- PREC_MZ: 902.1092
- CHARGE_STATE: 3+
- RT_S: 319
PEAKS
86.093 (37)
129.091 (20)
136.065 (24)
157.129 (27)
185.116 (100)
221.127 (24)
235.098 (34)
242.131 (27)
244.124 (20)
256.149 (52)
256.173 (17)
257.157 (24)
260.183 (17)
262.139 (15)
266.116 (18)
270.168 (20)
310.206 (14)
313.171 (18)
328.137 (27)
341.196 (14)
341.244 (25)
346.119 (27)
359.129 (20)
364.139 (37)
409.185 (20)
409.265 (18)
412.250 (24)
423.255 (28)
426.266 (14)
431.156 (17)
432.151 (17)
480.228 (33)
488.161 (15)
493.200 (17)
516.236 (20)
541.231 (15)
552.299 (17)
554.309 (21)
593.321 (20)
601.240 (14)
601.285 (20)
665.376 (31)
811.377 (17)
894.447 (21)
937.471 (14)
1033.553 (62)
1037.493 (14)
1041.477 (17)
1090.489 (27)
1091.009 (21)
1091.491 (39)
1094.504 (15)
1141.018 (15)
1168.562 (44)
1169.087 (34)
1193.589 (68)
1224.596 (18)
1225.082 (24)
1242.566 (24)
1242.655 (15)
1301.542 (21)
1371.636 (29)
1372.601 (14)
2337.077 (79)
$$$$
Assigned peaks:
423.255 y3 +YLK
552.299 y4 +E
665.376 y5 +L
894.447 y7 +ND
1242.566 y10 +FNS
1371.636 y11 +E
1090.489 y18²⁺
1168.562 y20²⁺ +GV
1225.082 y21²⁺ +L
426.266 b5
1224.596 y10-H2O
937.471 b10-H2O
157.129 a2
86.093 immonium L/I
Call: LAALGVVDSEIAH(cam)EFNSNDLEYLK
How sure: speculative, 25%
Alternatives: LAALGVVDSE(cam)IAHEFNSNDLEYLK [speculative, 5%]; LAALGVVD(cam)SEIAHEFNSNDLEYLK [speculative, 5%]; none of these [fair, 65%]
The peaks do not settle the modification site.
Precursor neutral mass: 2703.306 Da

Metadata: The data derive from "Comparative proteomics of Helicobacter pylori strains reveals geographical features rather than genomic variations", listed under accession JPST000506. Experimental condition: organism: Helicobacter pylori. The digestion used trypsin.